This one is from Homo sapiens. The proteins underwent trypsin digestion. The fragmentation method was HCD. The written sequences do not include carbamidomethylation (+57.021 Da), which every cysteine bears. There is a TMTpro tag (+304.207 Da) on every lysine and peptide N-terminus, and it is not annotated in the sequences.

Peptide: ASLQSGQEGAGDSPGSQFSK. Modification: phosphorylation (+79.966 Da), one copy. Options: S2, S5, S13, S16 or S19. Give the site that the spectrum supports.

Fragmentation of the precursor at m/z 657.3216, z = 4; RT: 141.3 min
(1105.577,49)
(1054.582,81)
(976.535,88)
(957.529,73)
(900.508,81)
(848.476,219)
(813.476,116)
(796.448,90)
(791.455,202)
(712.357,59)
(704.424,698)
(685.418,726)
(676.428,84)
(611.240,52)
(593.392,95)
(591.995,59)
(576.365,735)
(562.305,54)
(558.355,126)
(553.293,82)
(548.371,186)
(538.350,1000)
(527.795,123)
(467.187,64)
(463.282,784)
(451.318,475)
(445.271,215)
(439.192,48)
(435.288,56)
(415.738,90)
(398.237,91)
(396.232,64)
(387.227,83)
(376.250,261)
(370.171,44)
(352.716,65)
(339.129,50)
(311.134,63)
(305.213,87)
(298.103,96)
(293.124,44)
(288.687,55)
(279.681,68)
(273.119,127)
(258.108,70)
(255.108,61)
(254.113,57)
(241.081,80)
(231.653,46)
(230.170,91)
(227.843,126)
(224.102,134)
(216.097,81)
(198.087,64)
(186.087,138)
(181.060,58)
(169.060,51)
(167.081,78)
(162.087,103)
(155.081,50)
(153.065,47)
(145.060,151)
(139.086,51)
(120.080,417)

y7++ at 527.795, y5 at 900.508 and y7 at 1054.582 will fit S13 but will not fit S16. Modification at S13 explains y7++ at 527.795, y2 at 538.350 and y3 at 685.418; modification at S19 does not. Evidence: b5 at 791.455, b6 at 848.476 and b7 at 976.535. Fits S13. Does not fit S5. The modification resides on S13; written in full, ASLQSGQEGAGDS[Phospho]PGSQFSK.

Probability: 0.99
Fragment matches:
  120.080 imm(F)
  145.060 int. SG
  155.081 int. PG
  186.087 int. GQ
  198.087 int. QS-H2O
  216.097 int. QS
  255.108 int. QSG-H2O
  258.108 int. QE
  273.119 int. QSG
  305.213 cleaved tag
  370.171 int. PGSQ
  376.250 b1
  398.237 y4-H2O++
  435.288 a2
  445.271 b2-H2O
  451.318 y1
  463.282 b2
  527.795 y7++
  538.350 y2
  548.371 a3
  558.355 b3-H2O
  562.305 y8-H3PO4++
  576.365 b3
  676.428 a4
  685.418 y3
  704.424 b4
  712.357 y12-H3PO4++
  791.455 b5
  796.448 y4-NH3
  813.476 y4
  848.476 b6
  900.508 y5
  957.529 y6
  976.535 b7
  1054.582 y7
  1105.577 b8